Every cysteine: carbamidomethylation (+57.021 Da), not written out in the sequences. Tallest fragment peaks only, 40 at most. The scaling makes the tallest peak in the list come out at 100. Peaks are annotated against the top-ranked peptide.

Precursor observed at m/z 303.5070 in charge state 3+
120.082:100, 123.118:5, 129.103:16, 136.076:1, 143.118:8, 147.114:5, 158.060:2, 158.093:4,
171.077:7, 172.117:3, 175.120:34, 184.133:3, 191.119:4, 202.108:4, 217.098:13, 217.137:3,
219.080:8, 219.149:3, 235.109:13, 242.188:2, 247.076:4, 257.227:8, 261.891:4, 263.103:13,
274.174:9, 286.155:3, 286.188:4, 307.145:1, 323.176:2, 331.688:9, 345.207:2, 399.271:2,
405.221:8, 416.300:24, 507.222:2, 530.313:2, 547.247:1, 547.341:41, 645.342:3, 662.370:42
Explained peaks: {"175.120": "y1", "416.300": "y3", "547.341": "y4", "274.174": "y4^2+", "662.370": "y5", "331.688": "y5^2+", "405.221": "y6^2+", "158.093": "y1-NH3", "286.188": "y2-NH3", "399.271": "y3-NH3", "530.313": "y4-NH3", "645.342": "y5-NH3", "323.176": "y5-NH3^2+", "219.149": "a2", "219.080": "int DM-CO", "235.109": "int FD-CO", "242.188": "int LK", "247.076": "int DM", "263.103": "int FD", "120.082": "immonium F"}
Plausible peptides:
#1 VFDMLKR 99%
Mods: none; Chemical formula: C41H69N11O10S; Precursor mass error: +4.6 ppm; Explained intensity: 78%; Cleavages seen: 5 of 6; Precursor neutral mass: 907.499 Da; Stretches of unproven order: L5-K6

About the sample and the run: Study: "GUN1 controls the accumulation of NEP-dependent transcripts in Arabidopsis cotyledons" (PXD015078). Origin (species): Arabidopsis thaliana. The sample: strain: Col-0; genotype: wild type; material: seedlings (cotyledons); treatment: lincomycin; time: 6 days after sowing; extract: soluble protein fraction. Proteolysis was carried out with trypsin. Spectra were acquired on Q Exactive.